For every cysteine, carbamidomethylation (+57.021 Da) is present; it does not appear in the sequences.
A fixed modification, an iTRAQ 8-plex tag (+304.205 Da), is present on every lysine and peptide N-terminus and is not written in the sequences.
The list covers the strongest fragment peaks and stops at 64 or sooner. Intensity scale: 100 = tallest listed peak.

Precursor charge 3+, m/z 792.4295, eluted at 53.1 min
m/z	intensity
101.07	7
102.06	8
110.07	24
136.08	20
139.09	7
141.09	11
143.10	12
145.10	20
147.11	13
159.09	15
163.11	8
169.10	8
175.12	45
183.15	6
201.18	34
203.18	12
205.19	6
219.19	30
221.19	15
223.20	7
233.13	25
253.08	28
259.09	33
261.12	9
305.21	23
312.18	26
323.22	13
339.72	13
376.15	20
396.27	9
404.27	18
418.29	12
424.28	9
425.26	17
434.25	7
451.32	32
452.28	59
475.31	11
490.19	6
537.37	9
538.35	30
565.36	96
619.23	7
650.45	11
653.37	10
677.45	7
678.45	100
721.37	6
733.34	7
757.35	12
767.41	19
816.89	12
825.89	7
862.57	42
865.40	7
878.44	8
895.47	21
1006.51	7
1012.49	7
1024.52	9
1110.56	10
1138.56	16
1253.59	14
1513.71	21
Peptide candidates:
1. FIILAPYDNEQNDLLHR (0.99)
Modifications: only the fixed ones
Formula: C101[13C]7H167N28[15N]O31
Mass error: +3.3 ppm
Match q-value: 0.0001
From protein: 26S proteasome non-ATPase regulatory subunit 12 (C7M84_022494, A0A3R7PVZ7)
Protein's organism: Penaeus vannamei
Observed mass: 2374.267 Da
Specificity: one end was not made by the enzyme
Annotated peaks:
m/z 175.12: y1
m/z 312.18: y2
m/z 425.26: y3
m/z 538.35: y4
m/z 653.37: y5
m/z 767.41: y6
m/z 895.47: y7
m/z 1024.52: y8
m/z 1138.56: y9
m/z 1253.59: y10
m/z 1513.71: y12
m/z 757.35: y12^2+
m/z 452.28: b1
m/z 565.36: b2
m/z 678.45: b3
m/z 862.57: b5
m/z 878.44: y7-17
m/z 1006.51: y8-18
m/z 424.28: a1
m/z 537.37: a2
m/z 650.45: a3
m/z 169.10: internal AP
m/z 233.13: internal PY-28
m/z 261.12: internal PY
m/z 376.15: internal PYD
m/z 490.19: internal PYDN
m/z 619.23: internal PYDNE
m/z 101.07: immonium Q
m/z 102.06: immonium E
m/z 110.07: immonium H
m/z 136.08: immonium Y

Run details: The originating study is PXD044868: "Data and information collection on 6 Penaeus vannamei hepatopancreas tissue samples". Sample from Penaeus vannamei. Experimental condition: material: hepatopancreas; treatment: white spot syndrome virus infection; time: 12 h post infection. The peptides result from digestion with trypsin. The experiment used Q Exactive HF as its mass spectrometer.